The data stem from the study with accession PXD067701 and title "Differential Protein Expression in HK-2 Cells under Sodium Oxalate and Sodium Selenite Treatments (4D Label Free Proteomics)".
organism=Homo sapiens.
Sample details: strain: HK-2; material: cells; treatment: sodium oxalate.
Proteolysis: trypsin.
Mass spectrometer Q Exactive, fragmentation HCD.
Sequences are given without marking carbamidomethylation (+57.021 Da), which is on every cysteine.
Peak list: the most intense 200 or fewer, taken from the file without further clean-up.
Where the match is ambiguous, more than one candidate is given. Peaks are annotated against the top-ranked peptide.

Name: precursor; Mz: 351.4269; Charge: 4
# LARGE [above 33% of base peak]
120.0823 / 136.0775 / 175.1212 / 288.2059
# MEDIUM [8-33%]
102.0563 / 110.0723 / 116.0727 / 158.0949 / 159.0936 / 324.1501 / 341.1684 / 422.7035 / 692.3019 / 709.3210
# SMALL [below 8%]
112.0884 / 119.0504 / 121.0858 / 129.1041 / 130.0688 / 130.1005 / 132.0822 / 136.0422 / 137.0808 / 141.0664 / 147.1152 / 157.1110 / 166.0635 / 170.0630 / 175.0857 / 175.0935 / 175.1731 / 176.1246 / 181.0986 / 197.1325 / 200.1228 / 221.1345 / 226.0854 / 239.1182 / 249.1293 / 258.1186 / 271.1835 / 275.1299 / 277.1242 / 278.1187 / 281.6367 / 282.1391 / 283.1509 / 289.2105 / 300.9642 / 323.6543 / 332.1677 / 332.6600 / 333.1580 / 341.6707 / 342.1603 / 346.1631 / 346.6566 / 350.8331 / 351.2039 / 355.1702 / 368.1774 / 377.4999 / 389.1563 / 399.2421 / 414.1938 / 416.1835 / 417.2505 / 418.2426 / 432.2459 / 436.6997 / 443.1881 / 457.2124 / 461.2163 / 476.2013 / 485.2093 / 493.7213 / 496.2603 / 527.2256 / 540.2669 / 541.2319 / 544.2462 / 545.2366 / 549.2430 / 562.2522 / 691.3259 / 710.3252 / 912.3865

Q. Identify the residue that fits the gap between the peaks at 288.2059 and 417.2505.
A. A difference of 129.0446 is observed; it matches glutamate (E), residue mass 129.0426.

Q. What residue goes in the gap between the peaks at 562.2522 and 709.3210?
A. The spacing comes out at 147.0688. That corresponds to phenylalanine (F), residue mass 147.0684.

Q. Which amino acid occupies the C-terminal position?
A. It is arginine (R).

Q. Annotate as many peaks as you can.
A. 175.1212 [y1]; 288.2059 [y2]; 417.2505 [y3]; 540.2669 [y8++]; 324.1501 [b2]; 461.2163 [b3]; 562.2522 [b4]; 281.6367 [b4++]; 709.3210 [b5]; 355.1702 [b5++]; 436.6997 [b6++]; 493.7213 [b7++]; 157.1110 [y1-H2O]; 158.0949 [y1-NH3]; 271.1835 [y2-NH3]; 399.2421 [y3-H2O]; 200.1228 [y3-H2O++]; 443.1881 [b3-H2O]; 544.2462 [b4-H2O]; 691.3259 [b5-H2O]; 346.1631 [b5-H2O++]; 485.2093 [b7-NH3++]; 549.2430 [b8-H2O++]; 239.1182 [internal-HT]; 275.1299 [internal-HH]; 278.1187 [internal-YN]; 102.0563 [imm E]; 110.0723 [imm H]; 112.0884 [imm R-NH3]; 120.0823 [imm F]; 136.0775 [imm Y]; 159.0936 [imm W]; 121.0858 [imm F 13C]; 137.0808 [imm Y 13C]; 176.1246 [y1 13C]; 289.2105 [y2 13C]; 710.3252 [b5 13C]

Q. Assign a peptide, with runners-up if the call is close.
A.
1) WHHTFYNELR 99%

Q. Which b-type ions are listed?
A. b2, b3, b4, b5, b6 and b7.

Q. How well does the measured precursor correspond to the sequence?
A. The m/z calculates to 351.4217, so the error is +14.7 ppm.

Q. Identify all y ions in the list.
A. y1, y2, y3 and y8.

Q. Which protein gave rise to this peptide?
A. Actin, cytoplasmic 2 (ACTG1, P63261), residues 86 to 95 (shared; other genes: 8).